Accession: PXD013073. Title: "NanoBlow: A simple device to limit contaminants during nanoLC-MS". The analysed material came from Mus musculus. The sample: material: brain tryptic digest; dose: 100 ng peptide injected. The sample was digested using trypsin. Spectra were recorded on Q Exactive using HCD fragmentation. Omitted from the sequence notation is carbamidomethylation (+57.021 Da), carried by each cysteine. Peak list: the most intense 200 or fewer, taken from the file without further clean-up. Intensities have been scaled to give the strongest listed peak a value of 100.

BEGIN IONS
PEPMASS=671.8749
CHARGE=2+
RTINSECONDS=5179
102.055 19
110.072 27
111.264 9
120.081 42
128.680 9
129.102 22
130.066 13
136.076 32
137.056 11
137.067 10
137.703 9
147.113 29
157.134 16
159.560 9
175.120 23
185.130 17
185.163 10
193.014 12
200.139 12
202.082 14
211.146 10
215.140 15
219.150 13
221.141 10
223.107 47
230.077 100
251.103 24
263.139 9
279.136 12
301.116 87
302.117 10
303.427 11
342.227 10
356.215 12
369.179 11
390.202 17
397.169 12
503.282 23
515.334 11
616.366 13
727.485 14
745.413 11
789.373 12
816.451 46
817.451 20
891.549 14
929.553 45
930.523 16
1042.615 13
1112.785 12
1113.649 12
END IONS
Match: DNALLAQ[Deamidated]LIQDK 0.99
PTMs: deamidation on Q7 | Formula: C58H99N15O21 | Calculated monoisotopic mass: 1341.7140 Da | Precursor error: +15.8 ppm | Backbone bonds with an ion: 8 of 11 | Taxon: Mus musculus | Neutral mass: 1341.735 Da
Annotated peaks:
mz,ion
129.10,y1-H2O+
147.11,y1+
202.08,a2+
230.08,b2+
301.12,b3+
302.12,b3+ iso1
390.20,y3+
397.17,b4-NH3+
503.28,y4+
616.37,y5+
745.41,y6+
816.45,y7+
817.45,y7+ iso1
1042.62,y9+
1113.65,y10+